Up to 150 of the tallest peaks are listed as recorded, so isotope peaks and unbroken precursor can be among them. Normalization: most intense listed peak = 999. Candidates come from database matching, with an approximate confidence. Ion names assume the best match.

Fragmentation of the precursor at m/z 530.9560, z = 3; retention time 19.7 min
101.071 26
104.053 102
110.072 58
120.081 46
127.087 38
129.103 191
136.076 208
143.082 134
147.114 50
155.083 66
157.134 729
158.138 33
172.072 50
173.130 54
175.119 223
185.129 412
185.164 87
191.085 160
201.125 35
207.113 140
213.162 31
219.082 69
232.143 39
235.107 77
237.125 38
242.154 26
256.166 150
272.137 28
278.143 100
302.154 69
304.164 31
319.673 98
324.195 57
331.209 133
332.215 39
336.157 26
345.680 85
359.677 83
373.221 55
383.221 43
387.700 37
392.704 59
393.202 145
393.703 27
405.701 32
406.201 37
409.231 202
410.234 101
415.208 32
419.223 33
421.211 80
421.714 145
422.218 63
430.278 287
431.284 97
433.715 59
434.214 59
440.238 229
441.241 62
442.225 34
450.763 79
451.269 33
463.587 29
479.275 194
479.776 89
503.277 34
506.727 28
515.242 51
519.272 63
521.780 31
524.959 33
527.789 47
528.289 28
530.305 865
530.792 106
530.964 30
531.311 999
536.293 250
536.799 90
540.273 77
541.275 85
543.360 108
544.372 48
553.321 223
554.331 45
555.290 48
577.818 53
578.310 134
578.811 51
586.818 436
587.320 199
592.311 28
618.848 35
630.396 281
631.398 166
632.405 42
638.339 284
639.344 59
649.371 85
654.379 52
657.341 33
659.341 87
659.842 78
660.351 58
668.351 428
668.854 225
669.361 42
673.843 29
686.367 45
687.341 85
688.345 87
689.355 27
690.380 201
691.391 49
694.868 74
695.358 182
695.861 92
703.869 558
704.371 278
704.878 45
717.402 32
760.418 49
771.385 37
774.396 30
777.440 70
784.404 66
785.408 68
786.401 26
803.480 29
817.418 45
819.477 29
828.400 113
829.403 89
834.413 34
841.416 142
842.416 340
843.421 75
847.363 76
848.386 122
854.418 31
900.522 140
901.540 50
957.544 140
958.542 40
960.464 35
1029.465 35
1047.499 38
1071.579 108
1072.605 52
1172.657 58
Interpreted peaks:
175.119,y(1)
440.238,y(4)
553.321,y(5)
690.380,y(6)
900.522,y(8)
450.763,y(8)^2
957.544,y(9)
479.275,y(9)^2
1071.579,y(10)
536.293,y(10)^2
586.818,y(11)^2
668.351,y(12)^2
703.869,y(13)^2
760.418,y(14)^2
185.129,b(2)
256.166,b(3)
577.818,y(11)-H2O^2
578.310,y(11)-NH3^2
659.341,y(12)-H2O^2
694.868,y(13)-H2O^2
695.358,y(13)-NH3^2
157.134,a(2)
524.959,p-H2O^3
127.087,int(GP-CO)
155.083,int(GP)
172.072,int(NG)
207.113,int(AY-CO)
235.107,int(AY)
336.157,int(AYT)
110.072,immonium H
136.076,immonium Y
158.138,a(2) M+1
441.241,y(4) M+1
479.776,y(9)^2 M+1
536.799,y(10)^2 M+1
578.811,y(11)-NH3^2 M+1
587.320,y(11)^2 M+1
659.842,y(12)-H2O^2 M+1
668.854,y(12)^2 M+1
669.361,y(12)^2 M+2
695.861,y(13)-NH3^2 M+1
704.371,y(13)^2 M+1
704.878,y(13)^2 M+2
958.542,y(9) M+1
Best candidate: ALAYTNGPLHLGHAR, probability 0.99
Mods: none
Theoretical neutral mass: 1589.8427 Da
Precursor error: +2.2 ppm
Matched intensity: 43%
Cleavages seen: 11 of 14
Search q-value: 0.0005
Source protein: Methionine--tRNA ligase (metG, Q6M0E5)
Location: 8-22
Taxon: Methanococcus maripaludis
Observed mass: 1589.846 Da
Termini: one end was not made by the enzyme

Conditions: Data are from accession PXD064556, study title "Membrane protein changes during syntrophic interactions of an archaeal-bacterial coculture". Organisms in this study: Nitratidesulfovibrio vulgaris str. Hildenborough and Methanococcus maripaludis S2. The sample: treatment: monoculture; material: whole cells; medium: CCMA medium, anaerobic, 37 °C; time: stationary phase. Digested with trypsin. The instrument in this experiment was Orbitrap Exploris 480; ions were fragmented by HCD.